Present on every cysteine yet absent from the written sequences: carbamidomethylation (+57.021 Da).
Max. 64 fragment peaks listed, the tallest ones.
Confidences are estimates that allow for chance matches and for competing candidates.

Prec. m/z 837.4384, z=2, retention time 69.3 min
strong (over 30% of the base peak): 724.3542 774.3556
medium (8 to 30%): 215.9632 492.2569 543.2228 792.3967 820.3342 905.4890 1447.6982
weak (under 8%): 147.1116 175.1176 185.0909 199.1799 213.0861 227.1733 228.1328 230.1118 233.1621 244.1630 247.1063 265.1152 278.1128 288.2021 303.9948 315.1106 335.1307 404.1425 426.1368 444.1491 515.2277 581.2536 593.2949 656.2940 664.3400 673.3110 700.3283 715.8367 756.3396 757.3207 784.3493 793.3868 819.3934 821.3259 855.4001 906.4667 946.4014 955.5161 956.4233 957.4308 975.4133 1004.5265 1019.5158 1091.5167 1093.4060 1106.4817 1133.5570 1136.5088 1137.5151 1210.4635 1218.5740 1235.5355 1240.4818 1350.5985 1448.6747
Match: LIPGCEVIQATPYGR
Reliability: 99%
Mods: only the fixed ones
Mass error: +0.9 ppm
Cleavages seen: 7 of 14
Protein match: DENN domain containing 4C (DENND4C, F1N032)
Taxon: Bos taurus
Measured neutral mass: 1672.862 Da
Residues whose order the peaks leave open: P3-V7, P12-G14
Peak labels: 724.35 y13 2+, 492.26 y4, 905.49 y8, 792.40 y7, 1447.70 y13, 543.22 int PGCEV, 199.18 a2, 664.34 y6, 593.29 y5, 315.11 int PGC, 175.12 y1, 715.84 y13-NH3 2+, 227.17 b2

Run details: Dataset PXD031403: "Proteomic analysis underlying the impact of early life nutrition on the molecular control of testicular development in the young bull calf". Sample organism: Bos taurus. Conditions of this sample: material: testes parenchyma. For digestion, trypsin was used. MS instrument: Q Exactive | fragmentation: HCD.